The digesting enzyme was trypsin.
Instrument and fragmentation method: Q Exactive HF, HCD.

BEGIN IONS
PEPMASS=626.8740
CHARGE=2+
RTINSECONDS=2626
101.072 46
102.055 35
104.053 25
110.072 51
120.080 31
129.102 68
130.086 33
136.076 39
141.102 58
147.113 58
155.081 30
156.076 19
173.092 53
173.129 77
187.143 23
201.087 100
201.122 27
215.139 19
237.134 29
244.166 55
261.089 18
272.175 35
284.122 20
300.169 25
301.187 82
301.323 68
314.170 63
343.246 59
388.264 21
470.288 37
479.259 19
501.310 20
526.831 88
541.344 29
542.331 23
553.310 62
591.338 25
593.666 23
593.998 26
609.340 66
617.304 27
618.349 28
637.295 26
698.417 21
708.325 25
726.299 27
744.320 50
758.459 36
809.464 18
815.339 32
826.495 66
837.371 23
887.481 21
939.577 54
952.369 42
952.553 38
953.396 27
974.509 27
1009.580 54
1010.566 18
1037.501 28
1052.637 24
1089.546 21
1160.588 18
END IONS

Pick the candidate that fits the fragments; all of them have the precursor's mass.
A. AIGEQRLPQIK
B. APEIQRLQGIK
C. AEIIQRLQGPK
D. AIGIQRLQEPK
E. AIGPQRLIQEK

C = AEIIQRLQGPK.

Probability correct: 0.99
Matched peaks: 147.113 = y1; 244.166 = y2; 301.187 = y3; 542.331 = y5; 826.495 = y7; 939.577 = y8; 470.288 = y8 2+; 526.831 = y9 2+; 201.087 = b2; 314.170 = b3; 952.553 = b8; 1009.580 = b9; 129.102 = y1-H2O; 130.086 = y1-NH3; 809.464 = y7-NH3; 173.092 = a2; 101.072 = Q immonium; 102.055 = E immonium